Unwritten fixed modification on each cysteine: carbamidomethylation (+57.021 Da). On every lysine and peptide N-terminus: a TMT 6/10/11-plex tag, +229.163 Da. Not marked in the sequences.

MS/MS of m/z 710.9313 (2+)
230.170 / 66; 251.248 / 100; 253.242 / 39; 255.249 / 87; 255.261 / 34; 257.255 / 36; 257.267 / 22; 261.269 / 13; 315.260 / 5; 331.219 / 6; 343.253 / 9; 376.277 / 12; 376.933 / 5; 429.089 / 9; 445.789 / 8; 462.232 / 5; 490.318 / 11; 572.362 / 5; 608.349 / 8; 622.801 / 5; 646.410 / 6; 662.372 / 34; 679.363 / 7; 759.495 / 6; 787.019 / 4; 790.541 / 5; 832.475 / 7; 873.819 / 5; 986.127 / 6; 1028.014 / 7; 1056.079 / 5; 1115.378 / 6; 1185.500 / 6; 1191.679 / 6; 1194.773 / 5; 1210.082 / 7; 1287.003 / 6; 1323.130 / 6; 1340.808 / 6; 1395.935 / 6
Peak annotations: whole tag = 230.170, b4 = 662.372, y1 = 376.277, y2 = 490.318, b1 = 343.253, b6 = 832.475, y4 = 646.410, y5 = 759.495, y3-NH3 = 572.362, a1 = 315.260
Suggested sequence: LGFDIGVNK [good]
Molecular formula: C60[13C]8H111N13[15N]2O17
Calculated mass: 1419.8491 Da
Intensity explained: 25%
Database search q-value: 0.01
Order not fixed by the main ion series: G2-D4

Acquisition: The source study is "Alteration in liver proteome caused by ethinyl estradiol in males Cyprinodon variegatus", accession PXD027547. Species sampled: Cyprinodon variegatus. Experimental condition: run type: fraction series; material: liver; sex: male; TMT mix: 5 ethinyl estradiol 100 ng/L pools and 5 solvent control (DMSO) pools; time: 7 days exposure. Peptides were produced with trypsin as the protease. The spectra were recorded on LTQ Orbitrap Elite.